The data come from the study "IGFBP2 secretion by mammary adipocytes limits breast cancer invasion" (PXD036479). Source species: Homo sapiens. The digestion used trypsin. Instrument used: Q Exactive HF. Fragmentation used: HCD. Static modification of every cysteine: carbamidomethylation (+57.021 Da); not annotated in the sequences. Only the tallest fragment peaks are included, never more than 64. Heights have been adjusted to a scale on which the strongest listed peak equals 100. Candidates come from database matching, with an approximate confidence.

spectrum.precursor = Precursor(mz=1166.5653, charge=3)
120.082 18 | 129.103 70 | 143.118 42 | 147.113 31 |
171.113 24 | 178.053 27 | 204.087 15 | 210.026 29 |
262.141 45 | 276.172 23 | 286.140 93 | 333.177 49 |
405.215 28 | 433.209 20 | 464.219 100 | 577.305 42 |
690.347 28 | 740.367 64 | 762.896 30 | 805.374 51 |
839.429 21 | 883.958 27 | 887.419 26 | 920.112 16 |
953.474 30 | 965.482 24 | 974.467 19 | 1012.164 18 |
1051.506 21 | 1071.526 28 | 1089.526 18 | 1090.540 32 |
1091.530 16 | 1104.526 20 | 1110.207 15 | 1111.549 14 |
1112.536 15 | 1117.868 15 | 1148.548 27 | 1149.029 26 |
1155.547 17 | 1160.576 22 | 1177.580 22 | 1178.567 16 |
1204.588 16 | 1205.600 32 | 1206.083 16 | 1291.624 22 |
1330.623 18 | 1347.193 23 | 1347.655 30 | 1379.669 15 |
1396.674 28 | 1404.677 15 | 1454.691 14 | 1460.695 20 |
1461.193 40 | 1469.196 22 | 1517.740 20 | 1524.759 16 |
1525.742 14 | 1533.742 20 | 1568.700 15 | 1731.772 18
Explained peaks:
immonium F	120.082
y1-H2O	129.103
a2	143.118
y1	147.113
b2	171.113
y2	262.141
FK internal	276.172
b3	286.140
y3	333.177
a4	405.215
b4	433.209
y4	464.219
y5	577.305
b6	690.347
y6	740.367
b14^2	762.896
b7	805.374
y7	839.429
b16^2	883.958
y8	953.474
b17^2	965.482
y17^2	1051.506
y27^3	1071.526
b10	1089.526
y9	1090.540
y19^2	1148.548
y10	1177.580
b21^2	1204.588
y11	1291.624
b24^2	1379.669
y24^2	1404.677
y25-NH3^2	1460.695
b25^2	1461.193
y25^2	1469.196
b26^2	1517.740
y14	1731.772
Best match: GIDFKEDGNILGHKLEYNYNSHNVYIMADK
Probability correct: 99%
Chemical formula: C156H233N41O49S; Share of listed intensity explained: 68%; Bond coverage: 23 of 29; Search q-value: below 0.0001; Observed mass: 3496.674 Da; Order taken from the database: G1-I2, G8-I10, G12-H13, L15-E16, N18-Y19